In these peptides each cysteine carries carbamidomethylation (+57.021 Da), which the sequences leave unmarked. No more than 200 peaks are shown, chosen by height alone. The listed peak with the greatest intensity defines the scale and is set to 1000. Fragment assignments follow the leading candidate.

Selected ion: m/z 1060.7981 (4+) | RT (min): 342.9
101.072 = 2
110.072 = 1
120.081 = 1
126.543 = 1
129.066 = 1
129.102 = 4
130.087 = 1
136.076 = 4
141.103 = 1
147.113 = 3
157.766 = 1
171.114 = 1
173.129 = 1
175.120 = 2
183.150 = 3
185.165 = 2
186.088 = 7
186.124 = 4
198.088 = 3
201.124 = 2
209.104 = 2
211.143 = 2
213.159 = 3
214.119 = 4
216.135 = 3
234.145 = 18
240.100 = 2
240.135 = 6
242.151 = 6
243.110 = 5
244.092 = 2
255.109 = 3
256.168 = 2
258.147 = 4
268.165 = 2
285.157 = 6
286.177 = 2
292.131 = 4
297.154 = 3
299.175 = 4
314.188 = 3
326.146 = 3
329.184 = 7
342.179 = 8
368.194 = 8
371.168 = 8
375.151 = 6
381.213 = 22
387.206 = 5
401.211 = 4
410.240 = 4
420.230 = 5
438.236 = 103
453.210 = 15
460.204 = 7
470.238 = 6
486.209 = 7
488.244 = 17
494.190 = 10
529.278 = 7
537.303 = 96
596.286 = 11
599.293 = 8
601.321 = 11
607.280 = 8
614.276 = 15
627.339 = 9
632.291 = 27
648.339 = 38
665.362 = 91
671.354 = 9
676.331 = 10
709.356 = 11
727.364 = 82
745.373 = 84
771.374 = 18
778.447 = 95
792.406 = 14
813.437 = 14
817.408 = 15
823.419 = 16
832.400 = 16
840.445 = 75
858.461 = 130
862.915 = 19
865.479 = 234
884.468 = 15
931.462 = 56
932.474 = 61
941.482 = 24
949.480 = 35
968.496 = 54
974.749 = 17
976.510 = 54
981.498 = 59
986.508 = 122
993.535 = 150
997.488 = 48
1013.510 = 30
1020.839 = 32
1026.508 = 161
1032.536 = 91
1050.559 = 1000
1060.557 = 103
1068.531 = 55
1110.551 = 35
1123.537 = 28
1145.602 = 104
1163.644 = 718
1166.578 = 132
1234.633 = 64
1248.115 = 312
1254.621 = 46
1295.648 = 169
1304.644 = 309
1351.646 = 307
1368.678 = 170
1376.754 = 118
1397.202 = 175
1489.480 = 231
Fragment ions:
y1: 147.113
y2: 234.145
y3: 381.213
y4: 438.236
y5: 537.303
y6: 665.362
y7: 778.447
y8: 865.479
y9: 993.535
y10: 1050.559
y11: 1163.644
y13: 1376.754
y36(4+): 974.749
b2: 258.147
b4: 460.204
b6: 632.291
b7: 745.373
b8: 858.461
b9: 986.508
b12: 1351.646
b12(2+): 676.331
b15(2+): 862.915
b21(2+): 1166.578
b22(2+): 1248.115
b22(3+): 832.400
b23(2+): 1304.644
b24(2+): 1368.678
b25(2+): 1397.202
b28(3+): 1026.508
y1-H2O: 129.102
y1-NH3: 130.087
y2-H2O: 216.135
y4-H2O: 420.230
y6-NH3: 648.339
y9-NH3: 976.510
y10-H2O: 1032.536
b2-H2O: 240.135
b6-H2O: 614.276
b7-H2O: 727.364
b8-H2O: 840.445
b9-H2O: 968.496
b23-H2O(2+): 1295.648
internal GA: 129.066
internal LG: 171.114
internal SL-CO: 173.129
internal PL-CO: 183.150
internal VL-CO: 185.165
internal QG: 186.088
internal NV-CO: 186.124
internal SL: 201.124
internal AH: 209.104
internal PL: 211.143
internal VL: 213.159
internal NV: 214.119
internal IQ: 242.151
internal GAN: 243.110
internal TAL-H2O: 268.165
internal ANV: 285.157
internal TAL: 286.177
internal QY: 292.131
internal QSL: 329.184
internal GANV: 342.179
internal QGAN: 371.168
internal SDTA: 375.151
internal AHNY: 486.209
internal QYSD: 494.190
imm(Q): 101.072
imm(H): 110.072
imm(F): 120.081
imm(Y): 136.076
Proposed peptide: EKSDTALIQYSDPLYATIAHNYIQGANVLGQSLQVGFSK
Posterior probability: 99%
Chemical formula: C190H295N49O61
Monoisotopic mass: 4239.1488 Da
Error: +3.4 ppm
Explained intensity: 81%
Backbone bonds with an ion: 26 of 38
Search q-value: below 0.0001
Protein match: Polypyrimidine track-binding protein, putative (BN1205_084070, B9PTG9)
Residues: 277-315
Precursor neutral mass: 4239.163 Da
Residues whose order the peaks leave open: E1-K2, T5-A6, Y10-D12, P13-Y15, A16-N21, N27-V28

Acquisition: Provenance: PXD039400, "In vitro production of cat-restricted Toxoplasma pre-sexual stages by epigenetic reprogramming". Organisms in this study: Homo sapiens and Toxoplasma gondii RH. The sample: strain: RH AP2XII-1 mAID / AP2XI-2 mAID; material: infected human foreskin fibroblast cells; genotype: AP2XII-1 and AP2XI-2 conditional double knockdown (auxin-inducible degron); treatment: indole-3-acetic acid (AP2 depletion); time: 48 h; medium: DMEM with 10% fetal bovine serum. Proteolytic enzyme: trypsin. Tandem mass spectra were obtained on Q Exactive HF.